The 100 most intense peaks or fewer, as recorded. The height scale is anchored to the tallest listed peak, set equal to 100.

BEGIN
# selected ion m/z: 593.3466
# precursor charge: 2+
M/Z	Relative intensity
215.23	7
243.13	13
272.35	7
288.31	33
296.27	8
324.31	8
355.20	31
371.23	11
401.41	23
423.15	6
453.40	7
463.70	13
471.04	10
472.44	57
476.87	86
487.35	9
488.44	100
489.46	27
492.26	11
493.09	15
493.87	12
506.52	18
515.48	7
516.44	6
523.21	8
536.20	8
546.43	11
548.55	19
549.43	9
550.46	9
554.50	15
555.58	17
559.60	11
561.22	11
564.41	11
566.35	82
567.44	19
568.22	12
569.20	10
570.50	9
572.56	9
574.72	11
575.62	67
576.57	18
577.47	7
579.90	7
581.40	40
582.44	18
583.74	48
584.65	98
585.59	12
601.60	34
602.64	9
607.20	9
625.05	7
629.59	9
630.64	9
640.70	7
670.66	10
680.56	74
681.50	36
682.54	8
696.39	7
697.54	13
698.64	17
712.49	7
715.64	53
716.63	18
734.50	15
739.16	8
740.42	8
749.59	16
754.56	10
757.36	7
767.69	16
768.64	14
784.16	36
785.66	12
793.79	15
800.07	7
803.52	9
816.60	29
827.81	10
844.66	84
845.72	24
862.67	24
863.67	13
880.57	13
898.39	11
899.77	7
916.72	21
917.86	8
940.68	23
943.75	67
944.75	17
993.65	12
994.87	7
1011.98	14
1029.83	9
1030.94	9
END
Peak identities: 288.31 [y2 +LR]; 401.41 [y3 +I]; 488.44 [y4 +S]; 601.60 [y5 +L]; 715.64 [y6 +N]; 844.66 [y7 +E]; 423.15 [y7(2+)]; 943.75 [y8 +V]; 472.44 [y8(2+)]; 697.54 [y6-H2O]; 324.31 [b3-H2O]; 453.40 [b4-H2O]; 680.56 [b6-H2O]; 215.23 [a2]; 584.65 [p-H2O(2+)]; 489.46 [y4 13C]; 602.64 [y5 13C]; 681.50 [b6-H2O 13C]; 716.63 [y6 13C]; 845.72 [y7 13C]; 944.75 [y8 13C]
ID: ELVENLSILR, near certain, 99%
Calculated mass: 1184.6765 Da
Order not shown by the fragments: E1-L2, L9-R10

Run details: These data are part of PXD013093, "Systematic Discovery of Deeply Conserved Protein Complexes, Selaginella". Sample: Selaginella moellendorffii. Conditions of this sample: run type: fraction series; material: green tissue; extract: native protein extract, size exclusion chromatography; fraction: SEC fraction 05. Proteolytic enzyme: trypsin. MS instrument: Orbitrap Fusion Lumos. The fragment scans are low resolution (about ±0.5 m/z).